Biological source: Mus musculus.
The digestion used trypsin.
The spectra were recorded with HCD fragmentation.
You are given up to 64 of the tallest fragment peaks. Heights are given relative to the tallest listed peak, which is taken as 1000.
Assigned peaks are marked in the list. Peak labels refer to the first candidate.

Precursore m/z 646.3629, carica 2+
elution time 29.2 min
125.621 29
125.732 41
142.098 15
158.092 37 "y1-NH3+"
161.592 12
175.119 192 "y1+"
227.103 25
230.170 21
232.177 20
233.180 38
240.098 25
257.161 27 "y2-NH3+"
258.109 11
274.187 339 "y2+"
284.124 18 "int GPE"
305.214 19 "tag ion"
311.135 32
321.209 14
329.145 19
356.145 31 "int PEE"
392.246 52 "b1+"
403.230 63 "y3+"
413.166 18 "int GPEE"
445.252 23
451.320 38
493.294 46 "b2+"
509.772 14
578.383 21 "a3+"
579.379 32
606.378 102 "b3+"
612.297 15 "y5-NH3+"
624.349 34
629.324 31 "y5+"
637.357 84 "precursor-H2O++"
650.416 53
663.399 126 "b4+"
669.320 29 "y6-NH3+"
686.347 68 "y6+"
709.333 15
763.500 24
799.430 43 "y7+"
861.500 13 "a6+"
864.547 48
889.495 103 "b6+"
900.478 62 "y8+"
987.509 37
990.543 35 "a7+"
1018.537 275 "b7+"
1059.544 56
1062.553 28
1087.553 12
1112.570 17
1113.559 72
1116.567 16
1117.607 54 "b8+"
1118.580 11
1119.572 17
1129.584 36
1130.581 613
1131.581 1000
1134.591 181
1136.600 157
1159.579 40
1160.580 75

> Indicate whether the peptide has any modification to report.
Yes, the peptide has a TMTpro tag on the N-terminus.

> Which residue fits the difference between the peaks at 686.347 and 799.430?
A gap of 113.083 fits leucine or isoleucine (L/I), residue mass 113.084.

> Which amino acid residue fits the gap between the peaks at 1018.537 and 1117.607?
With a residue mass of 99.068, valine (V) matches the gap of 99.070.

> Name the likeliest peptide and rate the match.
[+304.2071]-STLGPEEVR
How sure: almost certain, 99%

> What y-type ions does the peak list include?
y1, y2, y3, y5, y6, y7 and y8.

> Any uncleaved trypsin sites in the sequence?
No site was missed.